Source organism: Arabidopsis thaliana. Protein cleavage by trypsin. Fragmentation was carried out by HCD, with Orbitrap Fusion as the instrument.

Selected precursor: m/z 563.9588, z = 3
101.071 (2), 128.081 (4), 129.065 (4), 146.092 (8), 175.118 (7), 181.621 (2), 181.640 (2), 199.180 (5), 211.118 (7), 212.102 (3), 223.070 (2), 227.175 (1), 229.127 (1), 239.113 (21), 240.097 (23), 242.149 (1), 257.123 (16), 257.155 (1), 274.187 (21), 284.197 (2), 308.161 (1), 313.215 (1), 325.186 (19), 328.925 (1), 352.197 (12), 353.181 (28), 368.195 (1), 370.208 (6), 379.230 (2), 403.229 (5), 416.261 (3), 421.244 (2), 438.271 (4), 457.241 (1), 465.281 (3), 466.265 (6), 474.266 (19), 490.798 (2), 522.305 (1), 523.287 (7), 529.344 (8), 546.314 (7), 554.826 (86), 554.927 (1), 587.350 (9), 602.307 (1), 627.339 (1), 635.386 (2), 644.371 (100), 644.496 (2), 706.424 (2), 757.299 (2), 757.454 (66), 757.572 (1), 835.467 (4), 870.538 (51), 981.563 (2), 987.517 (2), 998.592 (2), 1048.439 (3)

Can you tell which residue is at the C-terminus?
R = arginine.

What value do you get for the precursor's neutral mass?
From (m/z − 1.00728) × 3 we get 1688.855 Da.

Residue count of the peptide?
15 amino acid residues.

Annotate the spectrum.
757.45: y6; 529.34: y4; 175.12: y1; 1048.44: b10; 416.26: y3; 101.07: imm(Q); 379.23: y6 2+; 602.31: b6

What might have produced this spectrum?
TSGKDITDDDIIQLR (prob. 0.99)

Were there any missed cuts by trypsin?
The count is 1, after K4.

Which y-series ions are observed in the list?
y1, y3, y4 and y6.

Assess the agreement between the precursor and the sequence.
The error is -2.1 ppm relative to the theoretical m/z of 563.9600.